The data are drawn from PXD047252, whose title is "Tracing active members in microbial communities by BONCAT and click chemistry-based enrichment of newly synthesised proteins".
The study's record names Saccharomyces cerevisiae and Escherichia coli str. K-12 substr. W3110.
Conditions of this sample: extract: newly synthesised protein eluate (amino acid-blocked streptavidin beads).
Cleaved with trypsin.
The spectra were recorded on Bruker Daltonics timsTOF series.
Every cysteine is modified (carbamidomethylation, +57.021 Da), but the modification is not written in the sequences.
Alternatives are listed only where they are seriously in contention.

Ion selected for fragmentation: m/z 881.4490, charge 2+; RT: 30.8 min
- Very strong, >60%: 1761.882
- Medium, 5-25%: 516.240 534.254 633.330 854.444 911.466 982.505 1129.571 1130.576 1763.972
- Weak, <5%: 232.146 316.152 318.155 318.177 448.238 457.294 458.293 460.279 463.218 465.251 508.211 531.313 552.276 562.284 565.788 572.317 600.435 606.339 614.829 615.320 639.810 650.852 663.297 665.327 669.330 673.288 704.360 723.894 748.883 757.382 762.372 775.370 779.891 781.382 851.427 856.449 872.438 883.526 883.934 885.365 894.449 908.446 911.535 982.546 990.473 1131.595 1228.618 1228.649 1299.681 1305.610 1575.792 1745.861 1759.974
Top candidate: SVEFAVFAGPANDPKGR
Confidence in the match: 0.99
Other contenders: -
Calculated monoisotopic mass: 1760.8846 Da
Error: -0.6 ppm
Share of listed intensity explained: 76%
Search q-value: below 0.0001
Protein match: Aspartate--tRNA ligase (aspS, Q8XCI7)
Species: Escherichia coli
Residues the ladder does not order: S1-V2, A11-N12, P14-R17
Peaks accounted for: b3 (316.152) | y4 (457.294) | b4 (463.218) | int. FAVF (465.251) | b5-H2O (516.240) | b5 (534.254) | y5 (572.317) | y12^2+ (614.829) | b6-H2O (615.320) | b6 (633.330) | y6-NH3 (669.330) | y7 (757.382) | b7-H2O (762.372) | y15-NH3^2+ (779.891) | b8 (851.427) | y8 (854.444) | precursor-H2O^2+ (872.438) | y9-NH3 (894.449) | b9 (908.446) | y9 (911.466) | y10 (982.505) | y11 (1129.571) | y11 M+1 (1130.576) | y12 (1228.649) | y13 (1299.681) | b13 (1305.610) | y15 (1575.792) | precursor (1761.882)